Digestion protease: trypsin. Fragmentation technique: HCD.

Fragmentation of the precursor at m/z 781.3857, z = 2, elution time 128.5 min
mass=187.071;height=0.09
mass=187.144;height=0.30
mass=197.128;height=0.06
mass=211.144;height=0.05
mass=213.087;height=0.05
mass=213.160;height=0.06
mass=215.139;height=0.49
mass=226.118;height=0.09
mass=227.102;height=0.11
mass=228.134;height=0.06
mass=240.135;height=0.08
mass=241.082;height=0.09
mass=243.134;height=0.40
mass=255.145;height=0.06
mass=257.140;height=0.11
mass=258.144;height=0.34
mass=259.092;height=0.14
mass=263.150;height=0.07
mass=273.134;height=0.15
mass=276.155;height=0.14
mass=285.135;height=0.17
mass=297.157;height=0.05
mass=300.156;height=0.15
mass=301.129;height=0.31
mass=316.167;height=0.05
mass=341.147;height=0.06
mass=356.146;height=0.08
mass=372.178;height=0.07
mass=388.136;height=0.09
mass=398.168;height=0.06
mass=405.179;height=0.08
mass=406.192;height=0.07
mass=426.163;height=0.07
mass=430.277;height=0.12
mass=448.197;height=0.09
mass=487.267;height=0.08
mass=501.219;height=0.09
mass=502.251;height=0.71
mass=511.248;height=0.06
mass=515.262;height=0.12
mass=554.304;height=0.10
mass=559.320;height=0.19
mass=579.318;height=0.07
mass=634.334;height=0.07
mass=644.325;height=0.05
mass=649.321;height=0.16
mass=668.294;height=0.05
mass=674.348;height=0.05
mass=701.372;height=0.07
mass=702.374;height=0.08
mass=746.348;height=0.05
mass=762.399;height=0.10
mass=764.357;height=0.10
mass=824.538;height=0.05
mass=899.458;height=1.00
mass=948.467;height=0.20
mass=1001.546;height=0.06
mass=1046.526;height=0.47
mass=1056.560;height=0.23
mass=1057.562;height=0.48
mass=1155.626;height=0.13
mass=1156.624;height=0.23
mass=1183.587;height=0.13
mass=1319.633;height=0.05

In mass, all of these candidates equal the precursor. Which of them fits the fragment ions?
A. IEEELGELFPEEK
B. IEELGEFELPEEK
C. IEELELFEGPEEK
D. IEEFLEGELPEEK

Selected: A, IEEELGELFPEEK.

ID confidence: almost certain
Ions assigned: 215.139 -> a2, 243.134 -> b2, 258.144 -> y2-H2O, 276.155 -> y2, 300.156 -> internal-ELG, 356.146 -> internal-PEE, 372.178 -> b3, 388.136 -> internal-EEE, 501.219 -> b4, 502.251 -> y4, 649.321 -> y5, 762.399 -> y6, 948.467 -> y8, 1319.633 -> y11
Further peaks fit a co-eluting peptide: SGLM(+15.99)VGGGAIFGPQPR/2 at m/z 780.40, with 405.179 -> b4, 554.304 -> y5, 701.372 -> y6, 746.348 -> b9, 1056.560 -> y11, 1155.626 -> y12